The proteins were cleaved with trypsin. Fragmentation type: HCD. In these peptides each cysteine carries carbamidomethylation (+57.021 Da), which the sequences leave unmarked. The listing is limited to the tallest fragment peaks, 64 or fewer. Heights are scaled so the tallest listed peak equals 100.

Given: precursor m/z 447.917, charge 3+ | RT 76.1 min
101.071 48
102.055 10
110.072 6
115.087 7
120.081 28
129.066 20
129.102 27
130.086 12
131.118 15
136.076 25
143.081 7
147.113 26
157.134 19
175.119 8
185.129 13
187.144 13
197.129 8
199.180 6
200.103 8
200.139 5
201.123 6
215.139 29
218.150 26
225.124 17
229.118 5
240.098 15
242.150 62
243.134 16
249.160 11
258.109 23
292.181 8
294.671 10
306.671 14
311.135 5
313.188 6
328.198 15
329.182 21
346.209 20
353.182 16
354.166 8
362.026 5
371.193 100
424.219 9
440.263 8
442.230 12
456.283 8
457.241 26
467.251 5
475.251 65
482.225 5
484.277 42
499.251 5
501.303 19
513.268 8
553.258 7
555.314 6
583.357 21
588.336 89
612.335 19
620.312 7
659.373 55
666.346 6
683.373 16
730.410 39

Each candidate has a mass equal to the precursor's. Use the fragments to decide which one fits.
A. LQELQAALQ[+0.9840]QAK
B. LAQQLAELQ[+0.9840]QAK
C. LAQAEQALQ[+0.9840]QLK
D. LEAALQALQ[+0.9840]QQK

Final answer: A, LQELQAALQ[+0.9840]QAK. b and y ion matches: 13 for A, 8 for B, 4 for C and 2 for D.

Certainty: 0.99
Ions assigned:
101.07	Imm-Q
102.06	Imm-E
115.09	AA-CO internal
129.10	y1-H2O
130.09	y1-NH3
143.08	AA internal
147.11	y1
157.13	AL-CO internal
185.13	AL internal
200.10	QA internal
200.14	y2-H2O
201.12	y2-NH3
215.14	EL-CO internal
218.15	y2
225.12	b2-NH3
240.10	QE-H2O internal
242.15	b2
243.13	EL internal
258.11	QE internal
294.67	y5 2+
313.19	LQA internal
328.20	y3-H2O
329.18	y3-NH3
346.21	y3
353.18	b3-H2O
354.17	b3-NH3
371.19	b3
442.23	ELQA internal
456.28	a4
457.24	y4-H2O
467.25	b4-NH3
475.25	y4
484.28	b4
499.25	QELQ internal
588.34	y5
612.34	b5
659.37	y6
666.35	b6-NH3
683.37	b6
730.41	y7